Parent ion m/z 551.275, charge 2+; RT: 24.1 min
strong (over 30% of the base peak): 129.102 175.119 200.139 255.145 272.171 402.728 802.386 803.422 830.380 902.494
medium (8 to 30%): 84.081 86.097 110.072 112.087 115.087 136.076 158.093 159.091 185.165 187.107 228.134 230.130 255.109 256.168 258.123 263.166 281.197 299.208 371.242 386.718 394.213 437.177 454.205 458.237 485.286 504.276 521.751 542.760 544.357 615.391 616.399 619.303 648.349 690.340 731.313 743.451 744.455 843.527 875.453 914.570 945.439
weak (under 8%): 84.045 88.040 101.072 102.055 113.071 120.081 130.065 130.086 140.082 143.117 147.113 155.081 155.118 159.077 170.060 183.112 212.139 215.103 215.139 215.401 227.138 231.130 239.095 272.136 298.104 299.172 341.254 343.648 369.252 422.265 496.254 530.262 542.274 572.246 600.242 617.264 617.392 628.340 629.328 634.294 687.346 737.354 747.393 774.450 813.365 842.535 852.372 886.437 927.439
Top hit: [-17.0265]-QADRYNVPR, probability 0.99
Modifications: cyclisation to pyroglutamate on the N-terminus
Formula: C47H72N16O15
Calculated monoisotopic mass: 1100.5363 Da
Share of listed intensity explained: 39%
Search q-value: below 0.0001
Protein match: Elongation factor G (fusA, Q0RRS4)
Residues: 124-132
Organism: Frankia alni
Precursor neutral mass: 1100.535 Da
Matched peaks:
ion	m/z
y1	175.119
y2	272.171
y3	371.242
y4	485.286
y5	648.349
y6++	402.728
b3	298.104
b4	454.205
b5	617.264
b6	731.313
b7	830.380
b8	927.439
y1-NH3	158.093
y2-NH3	255.145
y6-NH3++	394.213
b4-NH3	437.177
b5-NH3	600.242
a1	84.045
a2	155.081
a7	802.386
parent-H2O++	542.274
parent-NH3++	542.760
Imm-D	88.040
Imm-Q	101.072
Imm-R-NH3	112.087
Imm-Y	136.076
Looks chimeric with: AKVLADTLDR, 2+, precursor 551.32. Ions: b2 200.139, b3 299.208, y4 504.276, y5 619.303, y6 690.340, y7 803.422, y8 902.494

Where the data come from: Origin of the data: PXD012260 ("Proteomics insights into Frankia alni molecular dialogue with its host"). The specimen is from Frankia alni ACN14a. Sample conditions: strain: ACN14a. The digestion used trypsin. Spectra from Q Exactive.